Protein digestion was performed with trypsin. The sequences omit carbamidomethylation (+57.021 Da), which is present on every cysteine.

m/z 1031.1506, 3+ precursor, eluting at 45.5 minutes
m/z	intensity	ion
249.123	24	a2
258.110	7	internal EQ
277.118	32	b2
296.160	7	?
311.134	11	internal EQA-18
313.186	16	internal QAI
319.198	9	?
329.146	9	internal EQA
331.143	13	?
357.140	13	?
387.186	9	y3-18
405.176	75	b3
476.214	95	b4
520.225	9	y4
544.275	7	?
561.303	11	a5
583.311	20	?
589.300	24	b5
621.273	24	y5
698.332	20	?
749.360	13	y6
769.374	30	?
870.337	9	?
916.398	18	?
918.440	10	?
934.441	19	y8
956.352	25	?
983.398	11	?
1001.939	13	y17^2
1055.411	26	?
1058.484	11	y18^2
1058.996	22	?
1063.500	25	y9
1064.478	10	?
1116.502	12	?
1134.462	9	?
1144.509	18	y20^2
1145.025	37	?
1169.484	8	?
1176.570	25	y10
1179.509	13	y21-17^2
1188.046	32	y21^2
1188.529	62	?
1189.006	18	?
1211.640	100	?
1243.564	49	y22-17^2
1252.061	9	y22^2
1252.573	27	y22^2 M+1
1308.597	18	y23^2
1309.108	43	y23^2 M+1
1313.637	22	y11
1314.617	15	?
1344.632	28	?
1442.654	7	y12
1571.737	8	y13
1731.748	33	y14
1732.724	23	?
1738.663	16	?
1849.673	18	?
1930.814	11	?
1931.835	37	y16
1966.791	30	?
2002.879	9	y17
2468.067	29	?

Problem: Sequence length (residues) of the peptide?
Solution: A total of 27 residues.

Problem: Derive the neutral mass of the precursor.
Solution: 3090.430 Da; that is (m/z − 1.00728) times 3.

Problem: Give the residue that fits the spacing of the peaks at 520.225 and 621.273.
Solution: With a residue mass of 101.048, threonine (T) matches the gap of 101.048.

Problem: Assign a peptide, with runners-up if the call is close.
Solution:
- FEQAIQSGDIASICEEHIENAKTDEEK: fairly confident, 90%

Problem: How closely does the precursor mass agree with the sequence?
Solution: Calc. m/z 1031.1435, error +6.8 ppm.

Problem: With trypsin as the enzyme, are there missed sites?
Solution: The count is 1, after K22.

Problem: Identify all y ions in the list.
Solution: y4, y5, y6, y8, y9, y10, y11, y12, y13, y14, y16, y17, y18, y20, y21, y22 and y23.

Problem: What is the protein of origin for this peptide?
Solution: Protein transport protein SEC31 (SMACR_06728, A0A8S8ZL78), residues 402 to 428.